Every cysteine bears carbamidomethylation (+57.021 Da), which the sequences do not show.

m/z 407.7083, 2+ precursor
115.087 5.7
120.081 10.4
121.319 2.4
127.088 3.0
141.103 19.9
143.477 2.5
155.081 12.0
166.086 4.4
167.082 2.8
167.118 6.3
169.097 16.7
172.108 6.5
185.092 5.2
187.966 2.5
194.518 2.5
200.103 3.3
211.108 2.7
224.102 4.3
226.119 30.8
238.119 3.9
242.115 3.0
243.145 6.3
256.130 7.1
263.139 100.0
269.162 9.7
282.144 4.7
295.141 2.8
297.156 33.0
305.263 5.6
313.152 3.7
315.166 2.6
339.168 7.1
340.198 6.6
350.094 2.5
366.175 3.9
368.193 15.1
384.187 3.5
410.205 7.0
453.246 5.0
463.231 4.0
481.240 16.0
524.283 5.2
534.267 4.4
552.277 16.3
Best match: APSPGAAPF [firm]
Mods: none
Precursor error: -0.1 ppm
Share of listed intensity explained: 79%
Bonds covered: 6 of 8
Protein match: Biotin carboxyl carrier protein of acetyl-CoA carboxylase (accB, Q0K6X5)
Location: 93-101
Taxon: Cupriavidus necator
Measured neutral mass: 813.402 Da
Order not fixed by the main ion series: A1-P2, P4-G5
Matched peaks: 166.086 y(1), 263.139 y(2), 169.097 b(2), 256.130 b(3), 410.205 b(5), 481.240 b(6), 552.277 b(7), 238.119 b(3)-H2O, 463.231 b(6)-H2O, 534.267 b(7)-H2O, 141.103 a(2), 453.246 a(6), 524.283 a(7), 127.088 internal-PG-CO, 155.081 internal-PG, 167.082 internal-PS-H2O, 185.092 internal-PS, 200.103 internal-GAA, 224.102 internal-SPG-H2O, 226.119 internal-PGA, 242.115 internal-SPG, 282.144 internal-PSP, 297.156 internal-PGAA, 313.152 internal-SPGA, 339.168 internal-PSPG, 120.081 immonium F

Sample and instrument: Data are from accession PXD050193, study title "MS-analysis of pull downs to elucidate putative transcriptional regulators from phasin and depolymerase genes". Organism(s): Cupriavidus necator H16. Experimental condition: strain: Re2058/pCB113 (derived from H16); material: promoter pull-down eluate from crude protein extract; medium: mineral salts medium with canola oil and urea; treatment: promoter DNA pull-down. The enzyme used for digestion was trypsin. For these measurements the instrument was Q Exactive HF. The software merged each recognised isotope cluster into one peak at charge 1.